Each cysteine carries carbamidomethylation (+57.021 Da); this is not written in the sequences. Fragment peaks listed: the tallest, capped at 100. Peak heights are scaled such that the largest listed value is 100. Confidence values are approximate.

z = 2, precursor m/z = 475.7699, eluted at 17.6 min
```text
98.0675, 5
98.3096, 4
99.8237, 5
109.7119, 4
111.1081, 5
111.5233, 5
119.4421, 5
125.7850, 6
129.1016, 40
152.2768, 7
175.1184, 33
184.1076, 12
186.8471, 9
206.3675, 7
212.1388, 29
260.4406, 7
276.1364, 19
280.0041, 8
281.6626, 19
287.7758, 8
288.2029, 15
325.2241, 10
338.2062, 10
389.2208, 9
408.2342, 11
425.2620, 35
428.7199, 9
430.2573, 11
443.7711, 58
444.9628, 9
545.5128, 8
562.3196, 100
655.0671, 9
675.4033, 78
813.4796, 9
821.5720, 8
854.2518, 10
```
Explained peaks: y1 +R = 175.1184 | y2 +L = 288.2029 | y3 +H = 425.2620 | y4 +H = 562.3196 | y4^2+ = 281.6626 | y5 +I = 675.4033 | y5^2+ = 338.2062 | b2 +M(ox)K = 276.1364 | b3 +I = 389.2208 | y3-17 = 408.2342 | b2-64 = 212.1388 | b3-64 = 325.2241 | parent-64^2+ = 443.7711
Ranking:
1. M(ox)KIHHLR (99%)
Calculated monoisotopic mass: 949.5280 Da
Mass error: -2.9 ppm
Matched intensity: 67%
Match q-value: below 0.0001
Taxon: Flavobacterium johnsoniae
Measured neutral mass: 949.525 Da
Stretches of unproven order: M1-K2

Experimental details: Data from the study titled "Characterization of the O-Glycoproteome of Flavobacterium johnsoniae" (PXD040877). Biological source: Flavobacterium johnsoniae UW101. The sample: strain: UW101; extract: SDS-PAGE gel bands, trypsin digest. Enzyme used for proteolysis: trypsin. Mass spectrometer used: Orbitrap Fusion Lumos.